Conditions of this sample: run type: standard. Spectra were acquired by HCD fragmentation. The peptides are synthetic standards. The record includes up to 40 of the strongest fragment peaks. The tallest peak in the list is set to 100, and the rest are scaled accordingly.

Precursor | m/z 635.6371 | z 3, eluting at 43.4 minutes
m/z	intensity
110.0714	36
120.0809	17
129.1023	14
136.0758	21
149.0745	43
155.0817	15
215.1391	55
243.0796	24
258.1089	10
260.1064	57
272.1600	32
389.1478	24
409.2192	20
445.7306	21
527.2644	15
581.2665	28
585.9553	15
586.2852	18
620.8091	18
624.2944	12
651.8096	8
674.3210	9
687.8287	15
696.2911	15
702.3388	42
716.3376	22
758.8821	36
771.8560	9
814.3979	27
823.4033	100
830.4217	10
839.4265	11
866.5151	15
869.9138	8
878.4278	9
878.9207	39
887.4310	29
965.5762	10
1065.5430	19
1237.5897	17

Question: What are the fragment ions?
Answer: 215.14: y2, 272.16: y3, 409.22: y4, 581.27: y6, 696.29: y7, 620.81: y11^2, 702.34: y12^2, 758.88: y13^2, 823.40: y14^2, 887.43: y15^2, 260.11: b2, 389.15: b3, 814.40: y14-H2O^2, 878.43: y15-H2O^2, 878.92: y15-NH3^2, 243.08: b2-NH3, 155.08: int GP, 258.11: int QE, 110.07: H immonium, 120.08: F immonium, 136.08: Y immonium

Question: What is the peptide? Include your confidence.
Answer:
  MQELYQRFLDGDHGPV	firm

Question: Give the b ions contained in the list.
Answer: b2 and b3.